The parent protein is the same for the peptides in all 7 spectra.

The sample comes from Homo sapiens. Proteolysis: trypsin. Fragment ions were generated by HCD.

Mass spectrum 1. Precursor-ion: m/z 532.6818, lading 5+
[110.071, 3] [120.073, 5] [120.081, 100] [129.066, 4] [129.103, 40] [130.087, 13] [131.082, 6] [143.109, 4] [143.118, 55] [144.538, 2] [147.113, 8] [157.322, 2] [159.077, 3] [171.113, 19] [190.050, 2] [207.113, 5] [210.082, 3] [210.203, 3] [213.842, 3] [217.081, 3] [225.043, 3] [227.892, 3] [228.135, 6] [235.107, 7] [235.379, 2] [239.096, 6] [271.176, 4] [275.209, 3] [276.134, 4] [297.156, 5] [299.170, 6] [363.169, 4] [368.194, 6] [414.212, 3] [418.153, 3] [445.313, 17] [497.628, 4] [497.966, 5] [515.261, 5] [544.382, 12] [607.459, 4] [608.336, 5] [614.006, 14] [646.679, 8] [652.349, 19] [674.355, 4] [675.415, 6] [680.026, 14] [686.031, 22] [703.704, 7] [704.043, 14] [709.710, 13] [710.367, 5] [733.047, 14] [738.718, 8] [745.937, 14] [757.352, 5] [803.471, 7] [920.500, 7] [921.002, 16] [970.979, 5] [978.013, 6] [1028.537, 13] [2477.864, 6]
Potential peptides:
* AVGAFSATDSFDHKKFFQMVGLKK | 99%
Ions assigned: 120.081 (immonium F) | 143.118 (a2) | 129.103 (y1-H2O) | 686.031 (y17+++) | 652.349 (y16+++) | 171.113 (b2) | 445.313 (y4) | 921.002 (y15++ isotope) | 745.937 (y12++) | 614.006 (y15+++) | 1028.537 (y17++) | 130.087 (y1-NH3) | 709.710 (y18+++) | 544.382 (y5) | 147.113 (y1) | 738.718 (y19+++) | 920.500 (y15++) | 235.107 (internal FS) | 803.471 (y7) | 978.013 (y16++) | 299.170 (b4) | 131.082 (internal SA-CO) | 675.415 (y6) | 228.135 (b3) | 497.966 (y12+++ isotope) | 207.113 (internal FS-CO) | 515.261 (b6-H2O) | 129.066 (internal GA) | 497.628 (y12+++) | 271.176 (a4) | 363.169 (internal GAFS) | 276.134 (internal FQ) | 275.209 (y2) | 217.081 (internal TD) | 159.077 (internal SA) | 110.071 (immonium H)

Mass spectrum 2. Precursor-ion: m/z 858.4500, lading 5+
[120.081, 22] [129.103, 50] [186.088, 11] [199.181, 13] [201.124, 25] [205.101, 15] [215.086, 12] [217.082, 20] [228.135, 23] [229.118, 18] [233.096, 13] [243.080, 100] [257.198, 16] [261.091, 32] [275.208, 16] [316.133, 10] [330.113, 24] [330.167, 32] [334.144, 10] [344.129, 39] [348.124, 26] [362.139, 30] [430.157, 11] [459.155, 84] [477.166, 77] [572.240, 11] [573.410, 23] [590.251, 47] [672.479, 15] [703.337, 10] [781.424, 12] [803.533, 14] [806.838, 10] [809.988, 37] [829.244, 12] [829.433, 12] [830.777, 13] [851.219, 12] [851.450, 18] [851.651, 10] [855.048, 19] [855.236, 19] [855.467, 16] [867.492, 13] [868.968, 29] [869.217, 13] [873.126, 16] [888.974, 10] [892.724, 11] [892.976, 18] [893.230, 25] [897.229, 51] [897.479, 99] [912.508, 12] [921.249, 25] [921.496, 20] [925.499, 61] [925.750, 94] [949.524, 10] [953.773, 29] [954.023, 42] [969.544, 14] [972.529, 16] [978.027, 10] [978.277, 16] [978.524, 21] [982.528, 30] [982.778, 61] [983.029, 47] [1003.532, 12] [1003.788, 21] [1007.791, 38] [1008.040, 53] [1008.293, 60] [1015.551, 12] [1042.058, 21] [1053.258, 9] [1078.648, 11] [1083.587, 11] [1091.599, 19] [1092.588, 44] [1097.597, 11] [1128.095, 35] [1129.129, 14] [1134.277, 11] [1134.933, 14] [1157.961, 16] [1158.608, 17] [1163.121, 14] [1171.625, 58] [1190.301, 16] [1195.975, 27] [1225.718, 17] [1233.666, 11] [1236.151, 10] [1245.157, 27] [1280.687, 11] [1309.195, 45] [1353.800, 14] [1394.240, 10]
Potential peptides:
* (+42.01)-SMTDLLNAEDIKKAVGAFSATDSFDHKKFFQMVGLKKK | 99%
Ions assigned: 243.080 (b2-H2O) | 459.155 (b4-H2O) | 477.166 (b4) | 1171.625 (y20++) | 129.103 (y1-H2O) | 590.251 (b5) | 1309.195 (y23++) | 1092.588 (y18++) | 344.129 (b3-H2O) | 809.988 (y13++) | 261.091 (b2) | 330.167 (internal TDL) | 362.139 (b3) | 1195.975 (y32+++) | 1245.157 (y21++) | 348.124 (internal MTD) | 201.124 (internal DL-CO) | 330.113 (internal MTD-H2O) | 573.410 (y5) | 228.135 (internal LN) | 120.081 (immonium F) | 1042.058 (y17++) | 217.082 (internal TD) | 855.048 (parent-NH3^5) | 229.118 (internal DL) | 1225.718 (y10) | 1157.961 (y31+++) | 257.198 (y2-H2O) | 972.529 (y26+++) | 873.126 (y23+++) | 275.208 (y2) | 672.479 (y6) | 1353.800 (y11) | 1163.121 (y20-NH3++) | 867.492 (y14++) | 233.096 (a2) | 781.424 (y20+++) | 1078.648 (y9) | 572.240 (b5-H2O) | 1083.587 (y18-H2O++) | 1280.687 (y22++) | 186.088 (internal NA) | 1134.277 (y30+++) | 1233.666 (y33+++) | 430.157 (internal NAED) | 1394.240 (y25++) | 703.337 (b6) | 334.144 (a3) | 1236.151 (y21-H2O++)

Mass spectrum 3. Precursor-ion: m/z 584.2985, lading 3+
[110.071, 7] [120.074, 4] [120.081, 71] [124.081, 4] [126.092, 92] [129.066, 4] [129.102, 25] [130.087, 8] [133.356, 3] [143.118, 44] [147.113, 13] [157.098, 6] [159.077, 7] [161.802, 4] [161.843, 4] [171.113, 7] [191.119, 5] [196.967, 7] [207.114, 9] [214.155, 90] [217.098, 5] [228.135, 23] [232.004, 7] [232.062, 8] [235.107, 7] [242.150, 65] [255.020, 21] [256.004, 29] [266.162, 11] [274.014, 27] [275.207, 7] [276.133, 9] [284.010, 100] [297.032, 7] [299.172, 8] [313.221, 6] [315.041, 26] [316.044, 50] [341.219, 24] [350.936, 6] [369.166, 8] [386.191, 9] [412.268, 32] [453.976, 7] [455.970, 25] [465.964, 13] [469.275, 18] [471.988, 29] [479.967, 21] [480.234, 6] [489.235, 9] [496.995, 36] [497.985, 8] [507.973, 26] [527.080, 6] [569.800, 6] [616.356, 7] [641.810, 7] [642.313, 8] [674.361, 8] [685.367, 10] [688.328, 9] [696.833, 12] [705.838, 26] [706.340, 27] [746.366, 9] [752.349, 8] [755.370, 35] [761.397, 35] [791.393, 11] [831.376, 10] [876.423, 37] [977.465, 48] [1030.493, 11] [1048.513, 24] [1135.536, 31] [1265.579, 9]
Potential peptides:
* (+42.01)-KAVGAFSATDSFDHKK | 98%
Ions assigned: 214.155 (a2) | 120.081 (immonium F) | 242.150 (b2) | 977.465 (y8) | 143.118 (a1) | 876.423 (y7) | 755.370 (y14++) | 761.397 (y6) | 412.268 (y3) | 1135.536 (y10) | 706.340 (y13++ isotope) | 705.838 (y13++) | 129.102 (y1-H2O) | 341.219 (b3) | 1048.513 (y9) | 228.135 (internal AVG) | 469.275 (b5) | 147.113 (y1) | 696.833 (y13-H2O++) | 266.162 (internal HK) | 1030.493 (y9-H2O) | 685.367 (b7-H2O) | 489.235 (y8++) | 746.366 (y14-H2O++) | 276.133 (internal GAF) | 207.114 (internal FS-CO) | 1265.579 (y11-NH3) | 674.361 (y5) | 299.172 (internal AVGA) | 642.313 (y11++ isotope) | 130.087 (y1-NH3) | 275.207 (y2) | 110.071 (immonium H) | 641.810 (y11++) | 159.077 (internal SA) | 235.107 (internal FS) | 171.113 (b1) | 616.356 (b6) | 157.098 (internal VG) | 480.234 (y8-H2O++) | 313.221 (a3) | 217.098 (internal FS-H2O) | 129.066 (internal GA)

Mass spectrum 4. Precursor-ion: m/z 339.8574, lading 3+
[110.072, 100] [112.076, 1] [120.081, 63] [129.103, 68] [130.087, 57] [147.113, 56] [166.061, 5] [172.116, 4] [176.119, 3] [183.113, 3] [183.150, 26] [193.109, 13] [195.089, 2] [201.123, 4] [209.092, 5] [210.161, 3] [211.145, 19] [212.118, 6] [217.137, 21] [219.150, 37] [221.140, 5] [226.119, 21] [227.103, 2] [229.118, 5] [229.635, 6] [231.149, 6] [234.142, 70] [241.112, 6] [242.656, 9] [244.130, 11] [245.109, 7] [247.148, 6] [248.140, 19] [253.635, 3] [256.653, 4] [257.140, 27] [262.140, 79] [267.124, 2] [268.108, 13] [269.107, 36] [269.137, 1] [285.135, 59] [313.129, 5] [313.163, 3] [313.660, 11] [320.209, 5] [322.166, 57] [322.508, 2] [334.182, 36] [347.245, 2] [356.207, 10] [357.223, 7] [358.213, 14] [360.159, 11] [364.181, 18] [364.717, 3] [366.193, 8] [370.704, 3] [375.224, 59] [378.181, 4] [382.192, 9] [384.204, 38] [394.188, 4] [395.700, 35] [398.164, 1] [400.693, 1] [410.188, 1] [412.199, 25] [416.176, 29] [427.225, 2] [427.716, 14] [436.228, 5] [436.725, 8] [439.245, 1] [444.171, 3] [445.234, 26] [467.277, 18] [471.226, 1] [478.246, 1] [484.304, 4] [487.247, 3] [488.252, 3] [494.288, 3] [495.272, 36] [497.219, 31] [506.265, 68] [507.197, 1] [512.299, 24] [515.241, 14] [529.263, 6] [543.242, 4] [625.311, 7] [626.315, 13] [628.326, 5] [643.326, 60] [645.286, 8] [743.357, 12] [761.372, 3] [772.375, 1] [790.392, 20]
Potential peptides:
* KVFHMLDK | 99%
Ions assigned: 110.072 (immonium H) | 262.140 (y2) | 129.103 (y1-H2O) | 506.265 (y4) | 120.081 (immonium F) | 643.326 (y5) | 375.224 (y3) | 285.135 (internal FH) | 130.087 (y1-NH3) | 322.166 (y5++) | 147.113 (y1) | 384.204 (internal VFH) | 495.272 (b4-NH3) | 269.107 (internal HM) | 334.182 (parent-NH3+++) | 395.700 (y6++) | 497.219 (internal HMLD) | 416.176 (internal FHM) | 257.140 (internal FH-CO) | 445.234 (y7++) | 512.299 (b4) | 790.392 (y6) | 211.145 (b2-NH3) | 248.140 (b4-NH3++) | 358.213 (b3-NH3) | 515.241 (internal VFHM) | 427.716 (b7-NH3++) | 626.315 (b5-NH3) | 360.159 (internal MLD) | 244.130 (y2-H2O) | 313.660 (b5-NH3++) | 382.192 (internal HML) | 436.725 (y7-NH3++) | 625.311 (y5-H2O) | 529.263 (internal FHML) | 241.112 (internal HM-CO) | 436.228 (b7++) | 229.118 (internal LD) | 256.653 (b4++) | 201.123 (internal LD-CO) | 484.304 (a4) | 488.252 (y4-H2O) | 494.288 (b4-H2O) | 210.161 (b2-H2O) | 253.635 (y4++) | 427.225 (b7-H2O++) | 347.245 (a3) | 772.375 (y6-H2O)

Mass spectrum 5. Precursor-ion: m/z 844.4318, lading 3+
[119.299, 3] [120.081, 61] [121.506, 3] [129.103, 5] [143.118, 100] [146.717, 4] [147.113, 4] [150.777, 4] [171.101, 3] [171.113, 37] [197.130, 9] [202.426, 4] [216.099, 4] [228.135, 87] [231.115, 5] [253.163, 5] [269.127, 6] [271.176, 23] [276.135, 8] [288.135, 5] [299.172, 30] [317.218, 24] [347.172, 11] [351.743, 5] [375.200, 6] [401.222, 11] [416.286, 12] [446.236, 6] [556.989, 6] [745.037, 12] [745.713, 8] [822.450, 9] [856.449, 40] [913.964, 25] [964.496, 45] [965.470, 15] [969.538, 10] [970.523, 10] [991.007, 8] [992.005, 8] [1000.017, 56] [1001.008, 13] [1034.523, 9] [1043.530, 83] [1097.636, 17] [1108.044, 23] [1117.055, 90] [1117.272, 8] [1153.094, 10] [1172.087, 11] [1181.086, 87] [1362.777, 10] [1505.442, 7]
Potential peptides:
* AVGAFSATDSFDHKKFFQMVGLK | 99%
Ions assigned: 143.118 (a2) | 1117.055 (y19++) | 228.135 (b3) | 1181.086 (y21++) | 1043.530 (y18++) | 120.081 (immonium F) | 1000.017 (y17++) | 964.496 (y16++) | 856.449 (y14++) | 171.113 (b2) | 299.172 (b4) | 913.964 (y15++) | 317.218 (y3) | 271.176 (a4) | 1108.044 (b20++) | 1097.636 (y9) | 416.286 (y4) | 1172.087 (y21-H2O++) | 401.222 (internal MVGL) | 969.538 (y8) | 1362.777 (y11) | 1034.523 (y18-H2O++) | 822.450 (y7) | 276.135 (internal FQ) | 991.007 (y17-H2O++) | 375.200 (internal VGAF) | 446.236 (b5) | 129.103 (y1-H2O) | 231.115 (internal MV) | 147.113 (y1)

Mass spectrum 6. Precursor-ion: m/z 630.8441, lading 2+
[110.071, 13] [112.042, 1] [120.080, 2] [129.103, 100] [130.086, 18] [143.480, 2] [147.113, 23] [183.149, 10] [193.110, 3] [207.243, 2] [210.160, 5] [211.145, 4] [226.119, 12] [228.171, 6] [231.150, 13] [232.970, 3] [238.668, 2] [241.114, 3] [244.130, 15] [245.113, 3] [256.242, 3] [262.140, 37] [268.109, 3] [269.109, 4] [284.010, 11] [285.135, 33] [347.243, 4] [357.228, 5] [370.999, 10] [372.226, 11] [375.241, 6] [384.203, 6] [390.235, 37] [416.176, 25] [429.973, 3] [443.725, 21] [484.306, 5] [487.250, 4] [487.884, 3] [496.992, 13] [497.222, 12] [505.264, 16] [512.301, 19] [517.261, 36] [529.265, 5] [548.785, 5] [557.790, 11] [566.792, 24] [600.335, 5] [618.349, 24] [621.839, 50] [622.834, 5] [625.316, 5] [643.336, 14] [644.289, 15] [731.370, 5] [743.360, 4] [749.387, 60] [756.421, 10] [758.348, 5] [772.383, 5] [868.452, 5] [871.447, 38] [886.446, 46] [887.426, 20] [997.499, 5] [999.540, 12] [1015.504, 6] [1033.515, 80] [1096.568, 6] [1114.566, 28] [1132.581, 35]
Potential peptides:
* KVFHMLDKDK | 99%
Ions assigned: 129.103 (y1-H2O) | 1033.515 (y8) | 749.387 (y6) | 621.839 (parent-H2O++) | 886.446 (y7) | 871.447 (b7) | 262.140 (y2) | 390.235 (y3) | 517.261 (y8++) | 1132.581 (y9) | 285.135 (internal FH) | 1114.566 (b9) | 416.176 (internal FHM) | 566.792 (y9++) | 618.349 (y5) | 147.113 (y1) | 443.725 (y7++) | 512.301 (b4) | 130.086 (y1-NH3) | 505.264 (y4) | 244.130 (y2-H2O) | 643.336 (b5) | 110.071 (immonium H) | 497.222 (internal HMLD) | 999.540 (b8) | 557.790 (b9++) | 372.226 (y3-H2O) | 756.421 (b6) | 228.171 (b2) | 384.203 (internal VFH) | 1096.568 (b9-H2O) | 375.241 (b3) | 1015.504 (y8-H2O) | 357.228 (b3-H2O) | 731.370 (y6-H2O) | 210.160 (b2-H2O) | 548.785 (b9-H2O++) | 484.306 (a4) | 600.335 (y5-H2O) | 487.250 (y4-H2O) | 269.109 (internal HM) | 347.243 (a3) | 211.145 (b2-NH3) | 245.113 (y2-NH3) | 120.080 (immonium F)

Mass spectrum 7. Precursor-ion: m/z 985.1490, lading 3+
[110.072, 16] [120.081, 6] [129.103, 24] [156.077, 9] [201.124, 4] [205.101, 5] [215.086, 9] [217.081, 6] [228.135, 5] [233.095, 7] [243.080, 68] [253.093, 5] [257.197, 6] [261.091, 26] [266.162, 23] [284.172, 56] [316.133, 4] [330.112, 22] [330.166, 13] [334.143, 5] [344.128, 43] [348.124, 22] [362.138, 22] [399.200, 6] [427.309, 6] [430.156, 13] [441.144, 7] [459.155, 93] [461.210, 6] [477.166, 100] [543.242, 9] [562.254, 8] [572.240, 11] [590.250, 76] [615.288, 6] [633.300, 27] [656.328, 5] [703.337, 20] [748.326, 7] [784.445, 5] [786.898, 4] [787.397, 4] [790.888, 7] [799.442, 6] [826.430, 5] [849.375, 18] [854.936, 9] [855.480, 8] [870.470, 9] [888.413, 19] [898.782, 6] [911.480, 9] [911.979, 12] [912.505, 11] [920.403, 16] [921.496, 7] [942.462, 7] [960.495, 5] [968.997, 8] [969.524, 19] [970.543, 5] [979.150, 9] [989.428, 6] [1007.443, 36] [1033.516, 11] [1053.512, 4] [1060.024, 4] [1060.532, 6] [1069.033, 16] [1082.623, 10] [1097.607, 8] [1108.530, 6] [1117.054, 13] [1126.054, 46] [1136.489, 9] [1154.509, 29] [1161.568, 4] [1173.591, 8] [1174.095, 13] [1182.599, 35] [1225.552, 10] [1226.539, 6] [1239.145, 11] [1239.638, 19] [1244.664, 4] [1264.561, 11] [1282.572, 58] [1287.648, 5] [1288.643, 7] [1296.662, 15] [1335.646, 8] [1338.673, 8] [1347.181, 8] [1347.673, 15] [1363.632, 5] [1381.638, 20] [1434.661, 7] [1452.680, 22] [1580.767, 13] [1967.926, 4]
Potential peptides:
* (+42.01)-SMTDLLNAEDIKKAVGAFSATDSFDHK | 99%
Ions assigned: 477.166 (b4) | 459.155 (b4-H2O) | 590.250 (b5) | 243.080 (b2-H2O) | 1282.572 (y12) | 284.172 (y2) | 1126.054 (y21++) | 344.128 (b3-H2O) | 1007.443 (y9) | 1182.599 (y22++) | 1154.509 (y10) | 633.300 (y5) | 261.091 (b2) | 129.103 (y1-H2O) | 266.162 (y2-H2O) | 348.124 (internal MTD) | 330.112 (internal MTD-H2O) | 1452.680 (y14) | 362.138 (b3) | 703.337 (b6) | 1381.638 (y13) | 1239.638 (y23++ isotope) | 888.413 (b8) | 849.375 (y7) | 1069.033 (y20++) | 110.072 (immonium H) | 920.403 (y8) | 1296.662 (y24++) | 1347.673 (y25++ isotope) | 1580.767 (y15) | 1117.054 (y21-H2O++) | 1174.095 (y22-NH3++) | 430.156 (internal NAED) | 330.166 (internal TDL) | 911.979 (y17++ isotope) | 1239.145 (y23++) | 1264.561 (y12-H2O) | 572.240 (b5-H2O) | 1033.516 (y19++) | 1225.552 (y11) | 911.480 (y17++) | 854.936 (y16++) | 979.150 (parent-H2O+++) | 1347.181 (y25++) | 1335.646 (b25++) | 1173.591 (y22-H2O++) | 968.997 (y18++) | 1338.673 (y25-NH3++) | 562.254 (a5) | 748.326 (y6) | 233.095 (a2) | 1434.661 (y14-H2O) | 790.888 (y15++) | 615.288 (y5-H2O) | 399.200 (y3) | 217.081 (internal TD) | 989.428 (y9-H2O) | 461.210 (internal MTDL) | 1060.532 (y20-H2O++ isotope) | 120.081 (immonium F) | 257.197 (internal KK) | 228.135 (internal LN) | 1363.632 (y13-H2O) | 253.093 (internal DH) | 1287.648 (y24-H2O++) | 334.143 (a3) | 787.397 (b14++ isotope) | 786.898 (b14++) | 1060.024 (y20-H2O++)

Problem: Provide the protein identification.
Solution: Parvalbumin alpha (PVALB, P20472).

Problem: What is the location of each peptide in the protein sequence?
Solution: SMTDLLNAEDIKKAVGAFSATDSFDHK (2-28), SMTDLLNAEDIKKAVGAFSATDSFDHKKFFQMVGLKKK (2-39), KAVGAFSATDSFDHKK (14-29), AVGAFSATDSFDHKKFFQMVGLK (15-37), AVGAFSATDSFDHKKFFQMVGLKK (15-38), KVFHMLDK (46-53), KVFHMLDKDK (46-55).

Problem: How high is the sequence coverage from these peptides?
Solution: 44% of the protein: 48 of 110 residues.